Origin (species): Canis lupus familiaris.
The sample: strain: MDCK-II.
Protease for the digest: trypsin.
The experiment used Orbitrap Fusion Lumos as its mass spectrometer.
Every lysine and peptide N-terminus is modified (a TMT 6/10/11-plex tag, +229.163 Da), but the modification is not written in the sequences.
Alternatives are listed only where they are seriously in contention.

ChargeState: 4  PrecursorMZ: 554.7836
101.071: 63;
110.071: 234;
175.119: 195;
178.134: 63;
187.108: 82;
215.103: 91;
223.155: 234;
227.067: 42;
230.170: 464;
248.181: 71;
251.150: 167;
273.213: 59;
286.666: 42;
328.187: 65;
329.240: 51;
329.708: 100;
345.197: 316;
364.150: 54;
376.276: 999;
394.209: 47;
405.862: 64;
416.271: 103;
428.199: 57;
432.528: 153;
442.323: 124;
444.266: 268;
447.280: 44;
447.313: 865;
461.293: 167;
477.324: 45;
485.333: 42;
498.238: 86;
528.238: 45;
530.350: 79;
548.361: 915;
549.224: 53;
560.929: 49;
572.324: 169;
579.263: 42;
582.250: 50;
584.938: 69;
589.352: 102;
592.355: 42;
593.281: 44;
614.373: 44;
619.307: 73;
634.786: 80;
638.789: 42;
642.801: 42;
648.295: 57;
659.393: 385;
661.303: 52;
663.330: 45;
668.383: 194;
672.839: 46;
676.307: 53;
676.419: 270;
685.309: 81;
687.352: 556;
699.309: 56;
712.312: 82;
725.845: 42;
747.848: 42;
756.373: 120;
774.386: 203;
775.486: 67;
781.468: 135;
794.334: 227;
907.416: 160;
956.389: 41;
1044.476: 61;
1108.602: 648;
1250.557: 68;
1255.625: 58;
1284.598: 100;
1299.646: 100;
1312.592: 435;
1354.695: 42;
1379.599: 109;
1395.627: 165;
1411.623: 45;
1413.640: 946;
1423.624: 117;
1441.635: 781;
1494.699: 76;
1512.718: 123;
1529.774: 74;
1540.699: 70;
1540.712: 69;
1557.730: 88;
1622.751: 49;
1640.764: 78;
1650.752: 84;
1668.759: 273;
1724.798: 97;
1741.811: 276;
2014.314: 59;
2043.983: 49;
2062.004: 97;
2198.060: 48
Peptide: DVQDSVTVSNEVQTAK, carrying a calcium ion in place of two protons (+37.947 Da) at an undetermined site (confidence 90%)
Peak assignments: 101.071 Imm-Q; 187.108 int. SV; 230.170 cleaved tag; 329.708 y4-H2O++; 345.197 b1; 376.276 y1; 416.271 a2; 444.266 b2; 447.313 y2; 530.350 y3-H2O; 548.361 y3; 572.324 b3; 659.393 y4-NH3; 663.330 y10-H2O++; 676.419 y4; 687.352 b4; 756.373 b5-H2O; 774.386 b5; 775.486 y5; 1413.640 a11; 1423.624 b11-H2O; 1441.635 b11; 1529.774 y12; 1540.699 b12; 1640.764 a13; 1650.752 b13-H2O; 1668.759 b13